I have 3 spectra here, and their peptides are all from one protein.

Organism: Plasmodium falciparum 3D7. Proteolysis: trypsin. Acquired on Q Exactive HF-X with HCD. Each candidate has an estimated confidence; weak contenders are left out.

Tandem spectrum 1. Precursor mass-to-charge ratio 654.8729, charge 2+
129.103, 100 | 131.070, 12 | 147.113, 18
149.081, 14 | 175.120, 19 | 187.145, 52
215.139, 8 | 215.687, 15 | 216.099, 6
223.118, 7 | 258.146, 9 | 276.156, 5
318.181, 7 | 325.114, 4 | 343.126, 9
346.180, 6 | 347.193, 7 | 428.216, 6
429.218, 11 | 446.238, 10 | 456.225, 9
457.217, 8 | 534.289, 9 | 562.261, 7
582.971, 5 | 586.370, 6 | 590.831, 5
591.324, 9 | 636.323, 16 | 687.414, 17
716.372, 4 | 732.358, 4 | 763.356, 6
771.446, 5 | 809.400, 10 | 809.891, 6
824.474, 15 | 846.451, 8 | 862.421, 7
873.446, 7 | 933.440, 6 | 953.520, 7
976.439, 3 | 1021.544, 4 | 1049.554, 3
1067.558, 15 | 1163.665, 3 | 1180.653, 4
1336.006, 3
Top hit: KLNEHTINALR - almost certain
Identified fragments: 175.120 (y1); 534.289 (y9(2+)); 586.370 (y5); 590.831 (y10(2+)); 687.414 (y6); 824.474 (y7); 953.520 (y8); 1021.544 (b9); 1049.554 (y9-H2O); 1067.558 (y9); 1180.653 (y10)

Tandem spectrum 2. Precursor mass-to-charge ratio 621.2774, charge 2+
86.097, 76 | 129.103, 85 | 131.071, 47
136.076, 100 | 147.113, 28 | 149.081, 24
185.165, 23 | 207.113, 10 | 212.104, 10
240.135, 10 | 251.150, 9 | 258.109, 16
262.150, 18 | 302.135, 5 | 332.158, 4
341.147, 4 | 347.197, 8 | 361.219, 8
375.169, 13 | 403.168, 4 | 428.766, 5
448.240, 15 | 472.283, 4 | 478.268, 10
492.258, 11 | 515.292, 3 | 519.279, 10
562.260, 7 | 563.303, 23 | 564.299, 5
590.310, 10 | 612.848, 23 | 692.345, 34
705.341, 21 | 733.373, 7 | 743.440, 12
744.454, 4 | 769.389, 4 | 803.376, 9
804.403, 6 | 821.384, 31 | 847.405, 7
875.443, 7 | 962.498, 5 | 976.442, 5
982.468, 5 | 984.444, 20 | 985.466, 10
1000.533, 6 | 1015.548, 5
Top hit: EGAYEEAMVSR - almost certain
Identified fragments: 136.076 (Y immonium); 258.109 (b3); 262.150 (y2); 361.219 (y3); 403.168 (b4-H2O); 492.258 (y4); 563.303 (y5); 692.345 (y6); 803.376 (y7-H2O); 821.384 (y7); 984.444 (y8)

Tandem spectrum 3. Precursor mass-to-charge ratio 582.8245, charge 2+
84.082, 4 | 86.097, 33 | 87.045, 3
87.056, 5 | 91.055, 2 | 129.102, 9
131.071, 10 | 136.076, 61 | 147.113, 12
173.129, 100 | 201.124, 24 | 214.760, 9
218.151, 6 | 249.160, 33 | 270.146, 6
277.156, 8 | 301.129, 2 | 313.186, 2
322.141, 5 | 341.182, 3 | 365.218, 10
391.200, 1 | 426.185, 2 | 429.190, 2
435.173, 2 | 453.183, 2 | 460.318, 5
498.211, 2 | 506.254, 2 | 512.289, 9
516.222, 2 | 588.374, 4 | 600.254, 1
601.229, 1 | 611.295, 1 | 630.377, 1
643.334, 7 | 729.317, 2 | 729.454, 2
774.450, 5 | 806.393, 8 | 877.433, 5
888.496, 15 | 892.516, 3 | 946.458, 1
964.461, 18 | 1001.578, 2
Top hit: YLNWQSILK - almost certain
Identified fragments: 84.082 (K-NH3 immonium); 86.097 (L/I immonium); 87.056 (N immonium); 129.102 (y1-H2O); 136.076 (Y immonium); 147.113 (y1); 249.160 (a2); 277.156 (b2); 391.200 (b3); 429.190 (int. NWQ); 460.318 (y4); 516.222 (int. NWQS); 588.374 (y5); 774.450 (y6); 888.496 (y7); 1001.578 (y8)
Probably co-isolated: SLSAYMFFAK (2+, m/z 582.79): 201.124 (b2); 218.151 (y2); 365.218 (y3); 512.289 (y4); 806.393 (y6); 877.433 (y7); 964.461 (y8)

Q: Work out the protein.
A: Cytoadherence linked asexual protein 9 (PF3D7_0935800, Q8I2G2).

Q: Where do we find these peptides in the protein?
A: KLNEHTINALR (176-186), YLNWQSILK (284-292), EGAYEEAMVSR (1244-1254).

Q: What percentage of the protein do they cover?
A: covered=31; length=1340 residues; coverage=2%